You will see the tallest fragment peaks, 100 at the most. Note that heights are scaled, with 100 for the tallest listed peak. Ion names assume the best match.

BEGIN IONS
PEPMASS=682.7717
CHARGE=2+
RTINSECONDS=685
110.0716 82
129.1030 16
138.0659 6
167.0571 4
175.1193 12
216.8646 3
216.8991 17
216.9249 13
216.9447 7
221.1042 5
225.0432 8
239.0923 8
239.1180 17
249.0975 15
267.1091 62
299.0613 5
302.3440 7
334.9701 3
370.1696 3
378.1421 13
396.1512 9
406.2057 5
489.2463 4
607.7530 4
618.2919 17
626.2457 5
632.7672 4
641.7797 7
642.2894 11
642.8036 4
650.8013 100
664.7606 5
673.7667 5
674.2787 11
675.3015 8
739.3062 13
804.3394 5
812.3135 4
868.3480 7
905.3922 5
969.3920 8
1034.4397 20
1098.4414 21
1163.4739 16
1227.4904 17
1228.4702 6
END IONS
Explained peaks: y1 at 175.1193, y4 at 406.2057, y7 at 739.3062, y8 at 868.3480, y9 at 969.3920, y10 at 1098.4414, y11 at 1227.4904, b2 at 267.1091, b3 at 396.1512, b5 at 626.2457, b7 at 812.3135, y5-CH4SO at 489.2463, y9-CH4SO at 905.3922, y10-CH4SO at 1034.4397, b2-H2O at 249.0975, b3-H2O at 378.1421, a2 at 239.1180, p-H2O²⁺ at 673.7667, H immonium at 110.0716
Candidates:
- HEETEGEM(+15.99)SGSR, 99%
Modified residues: oxidation on M8
Error: -1.6 ppm
Explained intensity: 52%
Bond coverage: 8 of 11
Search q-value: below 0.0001
Observed mass: 1363.529 Da

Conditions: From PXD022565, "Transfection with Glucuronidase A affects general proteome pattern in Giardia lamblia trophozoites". This one is from Giardia duodenalis assemblage B. Enzyme used for proteolysis: trypsin. Spectra were acquired by HCD fragmentation; the instrument was Q Exactive HF.